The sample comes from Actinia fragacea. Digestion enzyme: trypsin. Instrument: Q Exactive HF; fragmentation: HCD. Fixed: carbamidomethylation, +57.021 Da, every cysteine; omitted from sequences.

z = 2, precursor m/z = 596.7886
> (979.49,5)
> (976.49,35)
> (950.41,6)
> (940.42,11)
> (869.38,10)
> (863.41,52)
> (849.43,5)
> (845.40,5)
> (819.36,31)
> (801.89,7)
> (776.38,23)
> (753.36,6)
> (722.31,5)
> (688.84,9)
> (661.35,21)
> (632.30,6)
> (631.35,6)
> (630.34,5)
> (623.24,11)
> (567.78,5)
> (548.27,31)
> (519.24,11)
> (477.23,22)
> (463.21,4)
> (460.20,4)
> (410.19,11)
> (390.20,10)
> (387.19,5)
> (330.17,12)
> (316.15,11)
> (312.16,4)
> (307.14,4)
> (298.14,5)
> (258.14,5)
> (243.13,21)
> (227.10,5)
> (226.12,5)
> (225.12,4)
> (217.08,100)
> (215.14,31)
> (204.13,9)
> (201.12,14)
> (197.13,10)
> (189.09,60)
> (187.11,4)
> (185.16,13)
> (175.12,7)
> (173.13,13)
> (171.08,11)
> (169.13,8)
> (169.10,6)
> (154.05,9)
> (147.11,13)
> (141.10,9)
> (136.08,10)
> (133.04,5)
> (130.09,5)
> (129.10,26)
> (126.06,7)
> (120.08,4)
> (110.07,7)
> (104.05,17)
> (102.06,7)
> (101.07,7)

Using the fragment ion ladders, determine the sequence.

Neutral mass 1191.563 Da (precursor m/z 596.7886, 2+).

y series, C-terminal residue first, counted from water plus a proton (19.018):
y1 147.11: +128.09 = K
y3 390.20: +243.09 = perhaps D + Q, or E + N, or G + W (order unknown)
y4 477.23: +87.03 = S
y5 548.27: +71.04 = A
y6 661.35: +113.08 = L/I
y7 776.38: +115.03 = D
y8 863.41: +87.03 = S
y9 976.49: +113.08 = L/I
From: last y ion; to: whole peptide (MH+); difference: 216.08 = perhaps D + T, or E + S (order unknown)

From the N-terminus, the b series, with one proton (1.007) as its origin:
b2 217.08: +216.07 = perhaps D + T, or E + S (order unknown)
b3 330.17: +113.09 = L/I

Together the steps give (216.07 Da)LSDLAS(243.09 Da)K, with each open stretch written as its mass. Read L as L or I.

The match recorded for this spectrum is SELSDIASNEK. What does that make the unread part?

216.07 = SE (calculated 216.075)
243.09 = NE (calculated 243.086)
The whole peptide comes to 1191.562 Da, against 1191.563 measured.

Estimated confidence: 99%
Identified fragments:
mz,ion
147.11,y1 +K
390.20,y3 +NE
477.23,y4 +S
548.27,y5 +A
661.35,y6 +I
776.38,y7 +D
863.41,y8 +S
976.49,y9 +L
217.08,b2 +SE
330.17,b3 +L
129.10,y1-H2O
130.09,y1-NH3
258.14,y2-H2O
460.20,y4-NH3
845.40,y8-H2O
312.16,b3-H2O
189.09,a2
173.13,int LS-CO
201.12,int LS
298.14,int LSD-H2O
316.15,int LSD
387.19,int SDIA
102.06,Imm-E
Probably co-isolated: ELMPVCGSDGK/2 at m/z 596.77, with y2 204.13, b2 243.13, y5 463.21, y6 623.24, y7 722.31, y8 819.36, y9 950.41